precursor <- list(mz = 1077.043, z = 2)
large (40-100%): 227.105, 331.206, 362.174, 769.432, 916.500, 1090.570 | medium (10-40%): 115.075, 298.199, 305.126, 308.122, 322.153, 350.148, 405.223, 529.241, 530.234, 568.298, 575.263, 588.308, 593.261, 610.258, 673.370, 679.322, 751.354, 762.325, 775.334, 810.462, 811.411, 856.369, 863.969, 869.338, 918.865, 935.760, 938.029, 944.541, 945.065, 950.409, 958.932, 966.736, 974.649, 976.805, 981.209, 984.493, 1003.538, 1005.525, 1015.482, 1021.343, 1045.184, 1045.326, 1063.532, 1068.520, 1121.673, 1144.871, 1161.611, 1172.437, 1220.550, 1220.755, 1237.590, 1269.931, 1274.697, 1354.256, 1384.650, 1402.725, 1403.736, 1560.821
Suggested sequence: WYGSVSAQLASSFPGNAVGVR, 99%
Modified residues: none | Elemental formula: C97H145N27O29 | Calculated mass: 2152.0702 Da | Bonds covered: 10 of 20 | Protein: Elongation factor 1-beta 1 (L484_022530, W9R533) | Order not fixed by the main ion series: W1-Y2, G3-V5, S6-A7, P14-V18, G19-R21
Fragment annotation: y3 (331.206) | y8 (769.432) | y9 (916.500) | y10 (1003.538) | y11 (1090.570) | y12 (1161.611) | y13 (1274.697) | y14 (1402.725) | y16 (1560.821) | b2 (350.148) | b5 (593.261) | b7 (751.354) | b10 (1063.532) | b12 (1237.590) | b13 (1384.650) | b5-H2O (575.263) | b12-NH3 (1220.550) | a2 (322.153) | p-NH3^2 (1068.520) | y14 M+1 (1403.736)

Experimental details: The analysed material came from Morus alba. Experimental condition: material: suspension culture cells; extract: total protein, phenol extraction, tryptic digest. The peptides come from proteins digested with trypsin. These are CID spectra acquired on 6550 iFunnel Q-TOF LC/MS.